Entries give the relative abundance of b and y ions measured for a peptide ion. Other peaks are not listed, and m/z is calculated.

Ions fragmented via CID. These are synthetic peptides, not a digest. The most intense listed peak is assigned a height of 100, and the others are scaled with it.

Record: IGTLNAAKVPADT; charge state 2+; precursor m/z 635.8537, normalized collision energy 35
[
m/z 171.113 | height 1 | annotation b2
m/z 235.092 | height 3 | annotation y2
m/z 272.160 | height 2 | annotation b3
m/z 306.130 | height 1 | annotation y3
m/z 351.195 | height 1 | annotation y7 2+
m/z 385.232 | height 9 | annotation b8 2+
m/z 385.245 | height 9 | annotation b4
m/z 403.182 | height 61 | annotation y4
m/z 443.735 | height 1 | annotation y9 2+
m/z 483.293 | height 2 | annotation b10 2+
m/z 499.287 | height 3 | annotation b5
m/z 500.277 | height 1 | annotation y10 2+
m/z 502.251 | height 10 | annotation y5
m/z 518.811 | height 4 | annotation b11 2+
m/z 550.801 | height 2 | annotation y11 2+
m/z 570.325 | height 5 | annotation b6
m/z 576.325 | height 47 | annotation b12 2+
m/z 579.312 | height 1 | annotation y12 2+
m/z 630.346 | height 1 | annotation y6
m/z 641.362 | height 1 | annotation b7
m/z 701.383 | height 19 | annotation y7
m/z 769.457 | height 10 | annotation b8
m/z 772.420 | height 11 | annotation y8
m/z 868.525 | height 100 | annotation b9
m/z 886.463 | height 16 | annotation y9
m/z 965.578 | height 1 | annotation b10
m/z 999.547 | height 2 | annotation y10
m/z 1036.615 | height 5 | annotation b11
m/z 1100.595 | height 1 | annotation y11
m/z 1151.642 | height 1 | annotation b12
m/z 1157.616 | height 1 | annotation y12
]

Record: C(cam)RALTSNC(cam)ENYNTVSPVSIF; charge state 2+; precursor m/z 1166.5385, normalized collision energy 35
[
m/z 366.202 | height 1 | annotation y3
m/z 388.176 | height 1 | annotation b3
m/z 465.271 | height 1 | annotation y4
m/z 501.260 | height 3 | annotation b4
m/z 562.324 | height 23 | annotation y5
m/z 602.308 | height 5 | annotation b5
m/z 649.356 | height 36 | annotation y6
m/z 685.285 | height 1 | annotation b11 2+
m/z 689.340 | height 3 | annotation b6
m/z 748.424 | height 3 | annotation y7
m/z 792.830 | height 1 | annotation b13 2+
m/z 803.383 | height 7 | annotation b7
m/z 842.364 | height 5 | annotation b14 2+
m/z 849.472 | height 5 | annotation y8
m/z 885.880 | height 6 | annotation b15 2+
m/z 934.407 | height 6 | annotation b16 2+
m/z 963.414 | height 10 | annotation b8
m/z 963.515 | height 10 | annotation y9
m/z 983.941 | height 17 | annotation b17 2+
m/z 1083.999 | height 16 | annotation b19 2+
m/z 1086.523 | height 4 | annotation y19 2+
m/z 1092.456 | height 12 | annotation b9
m/z 1126.578 | height 5 | annotation y10
m/z 1206.499 | height 7 | annotation b10
m/z 1240.621 | height 3 | annotation y11
m/z 1369.562 | height 20 | annotation b11
m/z 1369.663 | height 20 | annotation y12
m/z 1483.605 | height 17 | annotation b12
m/z 1529.694 | height 3 | annotation y13
m/z 1584.653 | height 9 | annotation b13
m/z 1643.737 | height 2 | annotation y14
m/z 1683.721 | height 100 | annotation b14
m/z 1730.769 | height 2 | annotation y15
m/z 1770.753 | height 49 | annotation b15
m/z 1831.817 | height 3 | annotation y16
m/z 1944.901 | height 1 | annotation y17
]

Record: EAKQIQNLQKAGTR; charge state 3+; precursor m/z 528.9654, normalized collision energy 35
[
m/z 165.095 | height 1 | annotation b3 2+
m/z 175.119 | height 2 | annotation y1
m/z 201.087 | height 1 | annotation b2
m/z 202.616 | height 1 | annotation y4 2+
m/z 229.124 | height 1 | annotation b4 2+
m/z 266.664 | height 6 | annotation y5 2+
m/z 276.167 | height 1 | annotation y2
m/z 329.182 | height 2 | annotation b3
m/z 330.693 | height 4 | annotation y6 2+
m/z 333.188 | height 19 | annotation y3
m/z 387.235 | height 12 | annotation y7 2+
m/z 404.225 | height 45 | annotation y4
m/z 406.717 | height 2 | annotation b7 2+
m/z 444.257 | height 23 | annotation y8 2+
m/z 463.259 | height 5 | annotation b8 2+
m/z 508.286 | height 48 | annotation y9 2+
m/z 532.320 | height 14 | annotation y5
m/z 564.828 | height 76 | annotation y10 2+
m/z 570.325 | height 2 | annotation b5
m/z 591.336 | height 1 | annotation b10 2+
m/z 626.854 | height 2 | annotation b11 2+
m/z 628.857 | height 100 | annotation y11 2+
m/z 655.365 | height 1 | annotation b12 2+
m/z 660.379 | height 30 | annotation y6
m/z 692.905 | height 22 | annotation y12 2+
m/z 698.383 | height 2 | annotation b6
m/z 705.889 | height 3 | annotation b13 2+
m/z 728.423 | height 1 | annotation y13 2+
m/z 773.463 | height 4 | annotation y7
m/z 812.426 | height 2 | annotation b7
m/z 887.506 | height 5 | annotation y8
m/z 925.510 | height 1 | annotation b8
m/z 1015.564 | height 1 | annotation y9
m/z 1053.569 | height 1 | annotation b9
m/z 1128.648 | height 1 | annotation y10
]

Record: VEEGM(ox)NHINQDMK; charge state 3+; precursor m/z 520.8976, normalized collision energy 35
[
m/z 147.113 | height 1 | annotation y1
m/z 229.118 | height 12 | annotation b2
m/z 261.123 | height 1 | annotation y4 2+
m/z 278.153 | height 6 | annotation y2
m/z 358.161 | height 2 | annotation b3
m/z 393.180 | height 1 | annotation y3
m/z 407.163 | height 1 | annotation b7 2+
m/z 415.182 | height 1 | annotation b4
m/z 443.216 | height 1 | annotation y7 2+
m/z 463.705 | height 1 | annotation b8 2+
m/z 500.237 | height 4 | annotation y8 2+
m/z 521.239 | height 1 | annotation y4
m/z 562.218 | height 1 | annotation b5
m/z 573.755 | height 1 | annotation y9 2+
m/z 584.756 | height 1 | annotation b10 2+
m/z 602.266 | height 15 | annotation y10 2+
m/z 635.282 | height 3 | annotation y5
m/z 642.270 | height 15 | annotation b11 2+
m/z 666.787 | height 100 | annotation y11 2+
m/z 676.261 | height 1 | annotation b6
m/z 707.790 | height 1 | annotation b12 2+
m/z 731.308 | height 23 | annotation y12 2+
m/z 748.366 | height 1 | annotation y6
m/z 813.320 | height 1 | annotation b7
m/z 885.425 | height 1 | annotation y7
m/z 926.404 | height 1 | annotation b8
m/z 999.468 | height 1 | annotation y8
m/z 1040.447 | height 1 | annotation b9
m/z 1168.505 | height 1 | annotation b10
]

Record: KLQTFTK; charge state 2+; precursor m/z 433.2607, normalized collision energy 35
[
m/z 147.113 | height 12 | annotation y1
m/z 236.150 | height 1 | annotation b4 2+
m/z 242.186 | height 6 | annotation b2
m/z 248.160 | height 7 | annotation y2
m/z 309.684 | height 1 | annotation b5 2+
m/z 312.671 | height 4 | annotation y5 2+
m/z 360.208 | height 5 | annotation b6 2+
m/z 369.213 | height 12 | annotation y6 2+
m/z 370.245 | height 6 | annotation b3
m/z 395.229 | height 6 | annotation y3
m/z 471.293 | height 4 | annotation b4
m/z 496.277 | height 16 | annotation y4
m/z 618.361 | height 10 | annotation b5
m/z 624.335 | height 48 | annotation y5
m/z 719.409 | height 22 | annotation b6
m/z 737.419 | height 100 | annotation y6
]

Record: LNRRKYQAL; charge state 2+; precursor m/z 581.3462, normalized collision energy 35
[
m/z 203.139 | height 1 | annotation y2
m/z 228.134 | height 1 | annotation b2
m/z 311.682 | height 1 | annotation y5 2+
m/z 331.198 | height 1 | annotation y3
m/z 334.719 | height 3 | annotation b5 2+
m/z 384.235 | height 2 | annotation b3
m/z 416.251 | height 2 | annotation b6 2+
m/z 467.783 | height 4 | annotation y7 2+
m/z 480.280 | height 10 | annotation b7 2+
m/z 494.261 | height 2 | annotation y4
m/z 524.804 | height 100 | annotation y8 2+
m/z 540.336 | height 6 | annotation b4
m/z 622.356 | height 6 | annotation y5
m/z 668.431 | height 2 | annotation b5
m/z 778.457 | height 4 | annotation y6
m/z 831.495 | height 1 | annotation b6
m/z 934.558 | height 1 | annotation y7
]

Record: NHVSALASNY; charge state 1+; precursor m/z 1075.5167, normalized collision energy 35
[
m/z 351.178 | height 17 | annotation b3
m/z 383.156 | height 1 | annotation y3
m/z 438.210 | height 5 | annotation b4
m/z 454.193 | height 2 | annotation y4
m/z 509.247 | height 21 | annotation b5
m/z 567.277 | height 4 | annotation y5
m/z 622.331 | height 82 | annotation b6
m/z 638.314 | height 1 | annotation y6
m/z 693.368 | height 100 | annotation b7
m/z 725.346 | height 10 | annotation y7
m/z 780.400 | height 49 | annotation b8
m/z 824.415 | height 11 | annotation y8
m/z 894.443 | height 60 | annotation b9
m/z 961.474 | height 13 | annotation y9
]

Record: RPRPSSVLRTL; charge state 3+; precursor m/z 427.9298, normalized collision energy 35
[
m/z 132.102 | height 1 | annotation y1
m/z 195.129 | height 1 | annotation y3 2+
m/z 205.635 | height 1 | annotation b3 2+
m/z 233.150 | height 3 | annotation y2
m/z 251.671 | height 1 | annotation y4 2+
m/z 254.161 | height 2 | annotation b2
m/z 297.677 | height 1 | annotation b5 2+
m/z 301.205 | height 1 | annotation y5 2+
m/z 341.193 | height 2 | annotation b6 2+
m/z 344.721 | height 1 | annotation y6 2+
m/z 388.237 | height 1 | annotation y7 2+
m/z 389.251 | height 4 | annotation y3
m/z 390.727 | height 100 | annotation b7 2+
m/z 410.262 | height 15 | annotation b3
m/z 436.764 | height 1 | annotation y8 2+
m/z 447.269 | height 3 | annotation b8 2+
m/z 502.335 | height 8 | annotation y4
m/z 514.814 | height 2 | annotation y9 2+
m/z 525.320 | height 2 | annotation b9 2+
m/z 563.341 | height 17 | annotation y10 2+
m/z 594.347 | height 1 | annotation b5
m/z 601.403 | height 3 | annotation y5
m/z 681.379 | height 1 | annotation b6
m/z 688.435 | height 2 | annotation y6
m/z 775.467 | height 1 | annotation y7
m/z 872.520 | height 1 | annotation y8
m/z 1028.621 | height 1 | annotation y9
]

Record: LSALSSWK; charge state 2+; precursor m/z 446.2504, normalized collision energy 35
[
m/z 147.113 | height 1 | annotation y1
m/z 201.123 | height 29 | annotation b2
m/z 254.132 | height 15 | annotation y4 2+
m/z 272.160 | height 8 | annotation b3
m/z 310.674 | height 1 | annotation y5 2+
m/z 333.192 | height 2 | annotation y2
m/z 346.192 | height 2 | annotation y6 2+
m/z 385.245 | height 9 | annotation b4
m/z 389.708 | height 1 | annotation y7 2+
m/z 420.224 | height 9 | annotation y3
m/z 472.277 | height 2 | annotation b5
m/z 507.256 | height 39 | annotation y4
m/z 559.309 | height 1 | annotation b6
m/z 620.340 | height 27 | annotation y5
m/z 691.377 | height 100 | annotation y6
m/z 745.388 | height 1 | annotation b7
m/z 778.409 | height 31 | annotation y7
]